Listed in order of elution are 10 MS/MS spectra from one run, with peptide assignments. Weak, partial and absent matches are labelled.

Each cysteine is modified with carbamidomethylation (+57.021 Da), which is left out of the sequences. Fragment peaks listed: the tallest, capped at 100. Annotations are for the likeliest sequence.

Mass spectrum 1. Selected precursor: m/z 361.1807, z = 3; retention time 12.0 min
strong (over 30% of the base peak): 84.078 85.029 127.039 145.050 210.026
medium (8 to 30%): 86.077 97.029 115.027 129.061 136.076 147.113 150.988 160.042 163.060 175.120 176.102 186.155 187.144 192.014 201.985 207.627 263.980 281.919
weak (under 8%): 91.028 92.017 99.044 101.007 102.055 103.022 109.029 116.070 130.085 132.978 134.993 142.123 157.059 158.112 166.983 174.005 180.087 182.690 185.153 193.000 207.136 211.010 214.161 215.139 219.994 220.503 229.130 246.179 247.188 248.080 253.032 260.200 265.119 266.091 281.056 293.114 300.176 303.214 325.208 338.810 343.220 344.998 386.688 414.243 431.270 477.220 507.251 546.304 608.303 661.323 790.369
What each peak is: 175.12 y1 +R | 303.21 y2 +K | 431.27 y3 +Q | 546.30 y4 +D | 661.32 y5 +D | 790.37 y6 +E | 477.22 y7^2 +Y | 414.24 y3-17 | 207.63 y3-17^2 | 386.69 y6-18^2 | 102.06 imm(E) | 136.08 imm(Y)
Proposed sequence: KYEDDQKR
Assignment confidence: probable
Modified residues: none | Calculated monoisotopic mass: 1080.5200 Da | Share of listed intensity explained: 10% | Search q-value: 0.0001 | Taxon: Streptococcus pneumoniae | Order not shown by the fragments: none

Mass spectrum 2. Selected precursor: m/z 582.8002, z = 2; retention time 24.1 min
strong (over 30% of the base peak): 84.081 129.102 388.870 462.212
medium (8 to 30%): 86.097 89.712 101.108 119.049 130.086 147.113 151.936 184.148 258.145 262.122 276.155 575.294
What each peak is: 147.11 y1 +K | 276.16 y2 +E | 462.21 y4 +GE | 575.29 y5 +I | 129.10 y1-18 | 130.09 y1-17 | 258.15 y2-18 | 101.11 a1 | 84.08 imm(K-17) | 86.10 imm(L/I)
Proposed sequence: KANFEIGEEK
Assignment confidence: probable
Modified residues: none | Calculated monoisotopic mass: 1163.5823 Da | Share of listed intensity explained: 80% | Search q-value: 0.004 | Taxon: Streptococcus pneumoniae | Order not shown by the fragments: K1-E5, G7-E8

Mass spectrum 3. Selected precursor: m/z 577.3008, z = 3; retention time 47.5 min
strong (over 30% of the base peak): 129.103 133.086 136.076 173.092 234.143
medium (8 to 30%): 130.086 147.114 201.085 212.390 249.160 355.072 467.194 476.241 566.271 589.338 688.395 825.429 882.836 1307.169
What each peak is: 147.11 y1 +K | 234.14 y2 +S | 476.24 y5 +NGA | 589.34 y6 +I | 688.40 y7 +V | 201.09 b2 +EA | 129.10 y1-18 | 130.09 y1-17 | 173.09 a2 | 467.19 internal TNNH | 136.08 imm(Y)
Proposed sequence: EAYIVTNNHVINGASK
Assignment confidence: probable
Modified residues: none | Calculated monoisotopic mass: 1728.8795 Da | Share of listed intensity explained: 65% | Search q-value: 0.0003 | Taxon: Streptococcus pneumoniae | Order not shown by the fragments: E1-A2, Y3-H9, N12-A14

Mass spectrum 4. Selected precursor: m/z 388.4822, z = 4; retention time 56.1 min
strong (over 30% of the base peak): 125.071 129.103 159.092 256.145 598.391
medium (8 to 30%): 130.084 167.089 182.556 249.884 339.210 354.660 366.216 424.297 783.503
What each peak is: 598.39 y6 | 783.50 y8 +GK | 129.10 y1-18 | 130.08 y1-17 | 366.22 b4-18 | 159.09 imm(W)
Proposed sequence: KAPSTPWGKPALGLK
Assignment confidence: possible

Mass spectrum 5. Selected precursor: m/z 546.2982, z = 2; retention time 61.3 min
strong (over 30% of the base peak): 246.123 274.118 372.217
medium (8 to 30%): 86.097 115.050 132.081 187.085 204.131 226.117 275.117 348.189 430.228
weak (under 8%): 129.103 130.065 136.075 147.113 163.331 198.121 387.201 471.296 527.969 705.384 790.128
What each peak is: 147.11 y1 +K | 372.22 y3 +PQ | 471.30 y4 +V | 705.38 y6 +AY | 274.12 b2 +SW | 387.20 b3 +I | 129.10 y1-18 | 246.12 a2 | 198.12 internal PQ-28 | 226.12 internal PQ | 348.19 internal IAY | 86.10 imm(L/I) | 136.08 imm(Y)
Proposed sequence: SWIAYVPQK
Assignment confidence: confident
Modified residues: none | Calculated monoisotopic mass: 1090.5811 Da | Share of listed intensity explained: 74% | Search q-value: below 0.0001 | Taxon: Streptococcus pneumoniae | Order not shown by the fragments: S1-W2, A4-Y5, P7-Q8

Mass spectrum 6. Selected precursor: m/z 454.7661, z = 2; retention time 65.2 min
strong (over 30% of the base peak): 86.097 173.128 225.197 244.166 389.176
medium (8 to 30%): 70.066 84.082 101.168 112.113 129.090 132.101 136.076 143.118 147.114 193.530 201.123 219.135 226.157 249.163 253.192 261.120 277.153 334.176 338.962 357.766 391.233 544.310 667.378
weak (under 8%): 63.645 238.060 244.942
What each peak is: 147.11 y1 +K | 244.17 y2 +P | 391.23 y3 +F | 667.38 y5 +YI | 226.16 y2-18 | 334.18 internal GLY | 70.07 imm(P) | 84.08 imm(K-17) | 86.10 imm(L/I) | 136.08 imm(Y)
Proposed sequence: AGLYIFPK
Assignment confidence: probable
Modified residues: none | Calculated monoisotopic mass: 907.5167 Da | Share of listed intensity explained: 45% | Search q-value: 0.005 | Taxon: Streptococcus pneumoniae | Order not shown by the fragments: A1-L3, Y4-I5

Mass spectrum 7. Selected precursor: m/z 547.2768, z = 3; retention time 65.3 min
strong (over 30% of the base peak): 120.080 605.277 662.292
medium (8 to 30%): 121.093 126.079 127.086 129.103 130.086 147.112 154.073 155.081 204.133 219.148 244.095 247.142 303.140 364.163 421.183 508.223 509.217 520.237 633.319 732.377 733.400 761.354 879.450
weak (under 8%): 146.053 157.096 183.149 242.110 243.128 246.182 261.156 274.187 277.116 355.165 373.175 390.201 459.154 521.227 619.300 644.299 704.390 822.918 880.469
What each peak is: 147.11 y1 +K | 204.13 y2 +G | 364.16 y3 +C | 421.18 y4 +G | 508.22 y5 +S | 605.28 y6 +P | 303.14 y6^2 | 662.29 y7 +G | 761.35 y8 +V | 373.18 b3 +DKE | 520.24 b4 +F | 633.32 b5 +I | 732.38 b6 +V | 879.45 b7 +F | 129.10 y1-18 | 130.09 y1-17 | 355.17 b3-18 | 704.39 a6 | 127.09 internal GP-28 | 155.08 internal GP | 157.10 internal VG | 219.15 internal VF-28 | 242.11 internal GPS | 247.14 internal VF | 277.12 internal EF | 390.20 internal EFI | 120.08 imm(F)
Proposed sequence: DKEFIVFVGPSGCGK
Assignment confidence: confident
Modified residues: only the fixed ones | Calculated monoisotopic mass: 1638.8076 Da | Share of listed intensity explained: 79% | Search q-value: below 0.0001 | Taxon: Streptococcus pneumoniae | Order not shown by the fragments: D1-E3

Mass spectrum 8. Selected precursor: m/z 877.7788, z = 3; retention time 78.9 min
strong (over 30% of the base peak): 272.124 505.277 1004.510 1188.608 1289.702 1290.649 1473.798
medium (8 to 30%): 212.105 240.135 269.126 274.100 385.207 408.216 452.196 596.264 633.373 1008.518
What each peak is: 408.22 y3 +NFK | 505.28 y4 +P | 633.37 y5 +K | 1004.51 y8 +NEQ | 1289.70 y11 +TAI | 1473.80 y13 +AI | 272.12 b3 +GDV | 385.21 b4 +L | 212.11 internal PN
Proposed sequence: GDVLMTPNGSWAITAINEQKPNFK
Assignment confidence: probable
Modified residues: none | Calculated monoisotopic mass: 2630.3163 Da | Share of listed intensity explained: 69% | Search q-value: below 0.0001 | Taxon: Streptococcus pneumoniae | Order not shown by the fragments: G1-V3, M5-W11, A12-I13, T14-I16, N17-Q19, N22-K24

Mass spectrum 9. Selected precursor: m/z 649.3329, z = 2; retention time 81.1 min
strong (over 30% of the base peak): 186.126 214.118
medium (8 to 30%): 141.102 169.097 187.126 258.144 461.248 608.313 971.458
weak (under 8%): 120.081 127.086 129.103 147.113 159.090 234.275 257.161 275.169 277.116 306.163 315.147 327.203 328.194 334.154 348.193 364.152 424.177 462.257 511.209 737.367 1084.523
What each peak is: 147.11 y1 +K | 275.17 y2 +Q | 461.25 y3 +W | 608.31 y4 +F | 737.37 y5 +E | 971.46 y7 +SF | 214.12 b2 +NV | 327.20 b3 +L | 129.10 y1-18 | 257.16 y2-18 | 258.14 y2-17 | 186.13 a2 | 277.12 internal FE | 315.15 internal WQ | 334.15 internal FW | 348.19 internal LSF | 364.15 internal SFE | 120.08 imm(F) | 159.09 imm(W)
Proposed sequence: NVLSFEFWQK
Assignment confidence: confident
Modified residues: none | Calculated monoisotopic mass: 1296.6503 Da | Share of listed intensity explained: 78% | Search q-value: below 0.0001 | Taxon: Streptococcus pneumoniae | Order not shown by the fragments: N1-V2, S4-F5

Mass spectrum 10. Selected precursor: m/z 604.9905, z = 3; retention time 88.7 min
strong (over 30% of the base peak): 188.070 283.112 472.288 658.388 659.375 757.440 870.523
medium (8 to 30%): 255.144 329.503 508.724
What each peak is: 472.29 y4 | 658.39 y6 +SV | 255.14 y2-17 | 283.11 a2
Proposed sequence: M[+15.9949]YEFLDKLVSVSLPR
Assignment confidence: possible

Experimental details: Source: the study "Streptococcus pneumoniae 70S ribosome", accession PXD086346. Organism(s): Streptococcus pneumoniae TIGR4. Sample conditions: strain: TIGR4; material: purified 70S ribosome; genotype: wild type; extract: in-gel trypsin digest, three gel slices. Digest: trypsin. Instrument = Q Exactive HF.